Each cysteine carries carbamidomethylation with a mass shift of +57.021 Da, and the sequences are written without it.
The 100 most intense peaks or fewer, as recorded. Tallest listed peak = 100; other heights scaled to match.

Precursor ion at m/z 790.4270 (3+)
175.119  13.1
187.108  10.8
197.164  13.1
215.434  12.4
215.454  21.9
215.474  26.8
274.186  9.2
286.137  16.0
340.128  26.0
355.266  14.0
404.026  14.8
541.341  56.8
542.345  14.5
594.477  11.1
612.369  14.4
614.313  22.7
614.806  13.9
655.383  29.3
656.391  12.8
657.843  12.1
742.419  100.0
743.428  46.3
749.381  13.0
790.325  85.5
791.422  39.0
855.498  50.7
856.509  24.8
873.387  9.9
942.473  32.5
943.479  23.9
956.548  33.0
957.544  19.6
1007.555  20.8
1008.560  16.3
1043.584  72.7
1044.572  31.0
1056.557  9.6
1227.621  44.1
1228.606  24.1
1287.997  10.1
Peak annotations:
175.119 y1
187.108 internal VS
274.186 y2
286.137 internal LGD
355.266 b3
541.341 y5
542.345 y5 isotope
612.369 b6
614.313 b12(2+)
655.383 y6
656.391 y6 isotope
657.843 y13(2+)
742.419 y7
743.428 y7 isotope
749.381 b15-NH3(2+)
855.498 y8
856.509 y8 isotope
942.473 b9
943.479 b9 isotope
956.548 y9
957.544 y9 isotope
1043.584 y10
1227.621 b12
Candidates:
  KILAGESDQLGDVSTLSNPGIVR [0.99]
Calculated mass: 2368.2598 Da
Precursor mass error: -0.3 ppm
Bonds covered: 13 of 22
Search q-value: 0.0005
Residues the ladder does not order: K1-L3, A4-E6, S7-Q9, G11-D12, P19-I21

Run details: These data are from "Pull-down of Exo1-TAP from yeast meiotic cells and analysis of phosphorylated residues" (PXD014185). The sample comes from Saccharomyces cerevisiae. The sample: strain: VBD2070; material: meiotic cells; genotype: ndt80 deletion, Exo1-TAP, inducible CDC5; treatment: CDC5 induction; time: 8 h 15 min in meiosis (1 h 15 min after CDC5 induction); medium: sporulation medium; extract: Exo1-TAP pull-down, excised gel band. Digestion was done with trypsin. The fragmentation method was HCD, and the measurements were made on Q Exactive HF-X.